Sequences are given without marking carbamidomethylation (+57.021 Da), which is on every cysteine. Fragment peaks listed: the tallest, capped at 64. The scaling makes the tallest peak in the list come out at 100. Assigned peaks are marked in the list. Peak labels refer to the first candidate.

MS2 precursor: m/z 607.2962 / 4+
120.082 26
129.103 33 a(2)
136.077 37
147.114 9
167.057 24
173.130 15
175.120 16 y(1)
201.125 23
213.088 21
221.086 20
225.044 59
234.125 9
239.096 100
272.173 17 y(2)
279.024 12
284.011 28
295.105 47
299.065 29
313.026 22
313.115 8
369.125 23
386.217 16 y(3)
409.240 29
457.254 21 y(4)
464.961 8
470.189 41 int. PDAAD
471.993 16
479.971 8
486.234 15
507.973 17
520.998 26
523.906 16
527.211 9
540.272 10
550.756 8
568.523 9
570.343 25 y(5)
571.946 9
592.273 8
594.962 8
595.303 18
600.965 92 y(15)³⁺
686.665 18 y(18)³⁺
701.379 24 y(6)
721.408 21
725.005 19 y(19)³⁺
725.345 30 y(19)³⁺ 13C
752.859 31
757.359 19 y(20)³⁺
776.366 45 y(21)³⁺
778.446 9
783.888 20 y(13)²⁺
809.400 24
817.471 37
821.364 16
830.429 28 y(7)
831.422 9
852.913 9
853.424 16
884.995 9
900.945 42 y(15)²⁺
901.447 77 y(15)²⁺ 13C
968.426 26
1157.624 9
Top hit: VGPDAADPHGREHWAEMLANPR
Certainty: 99%
Could also be: none found
PTMs: none
Precursor error: +8.7 ppm
Explained intensity: 38%
From protein: Synaptotagmin-3 (SYT3, Q9BQG1)
Stretches of unproven order: A5-D7, P8-H9, G10-A15

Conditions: Sampled organism(s): Homo sapiens. The protein sample was treated with trypsin for digestion. Frag. method: HCD.